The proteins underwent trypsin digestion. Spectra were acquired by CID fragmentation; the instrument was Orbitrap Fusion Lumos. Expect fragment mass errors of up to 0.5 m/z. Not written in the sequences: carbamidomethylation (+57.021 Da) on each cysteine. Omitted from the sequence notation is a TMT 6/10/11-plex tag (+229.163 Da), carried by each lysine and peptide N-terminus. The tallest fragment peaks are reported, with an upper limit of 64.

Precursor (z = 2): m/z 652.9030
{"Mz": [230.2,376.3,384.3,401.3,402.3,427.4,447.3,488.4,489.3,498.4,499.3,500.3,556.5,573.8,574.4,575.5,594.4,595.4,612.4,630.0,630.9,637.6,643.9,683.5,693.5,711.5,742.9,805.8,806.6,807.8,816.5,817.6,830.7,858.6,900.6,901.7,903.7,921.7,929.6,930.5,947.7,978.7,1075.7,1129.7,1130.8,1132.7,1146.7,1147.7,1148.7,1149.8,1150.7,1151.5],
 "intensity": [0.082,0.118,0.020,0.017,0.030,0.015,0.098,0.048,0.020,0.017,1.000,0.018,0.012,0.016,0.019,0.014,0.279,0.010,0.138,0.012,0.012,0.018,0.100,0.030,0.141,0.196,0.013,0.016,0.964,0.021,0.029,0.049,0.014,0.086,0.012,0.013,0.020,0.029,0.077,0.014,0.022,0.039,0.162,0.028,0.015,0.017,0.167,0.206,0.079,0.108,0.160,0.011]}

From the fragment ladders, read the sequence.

For precursor m/z 652.9030 and charge 2+: neutral mass 1303.791 Da.

y ions: C-terminus first, starting mass water plus a proton (19.018):
y1 376.3: +357.3 = K(+229.16)
y2 447.3: +71.0 = A
y3 594.4: +147.1 = F
y4 693.5: +99.1 = V
y5 806.6: +113.1 = L/I
y6 921.7: +115.1 = D
y7 978.7: +57.0 = G
The whole peptide (MH+) lies 326.1 above the last y ion, matching P with the terminal +229.16

From a start of one proton (1.007), the b ions read from the N-terminal end:
b? 499.3: +498.3 = a mass that would fit L/I + R, after taking off the terminal +229.16
b? 612.4: +113.1 = L/I
b? 711.5: +99.1 = V
b? 858.6: +147.1 = F
b? 929.6: +71.0 = A
Spacing between the final b ion and MH+ minus water: 357.2 = K(+229.16)

PGDLVFAK matches; calculated mass 1303.791 Da. Note that the steps do not separate L from I.

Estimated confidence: very high
Ions assigned: y1 = 376.3; y2 = 447.3; b3 = 499.3; b3 M+1 = 500.3; y3 = 594.4; y3 M+1 = 595.4; b4 = 612.4; precursor-H2O²⁺ = 643.9; a5 = 683.5; y4 = 693.5; b5 = 711.5; y5 = 806.6; y5 M+1 = 807.8; b6 = 858.6; y6-H2O = 903.7; y6 = 921.7; b7 = 929.6; b7 M+1 = 930.5; y7 = 978.7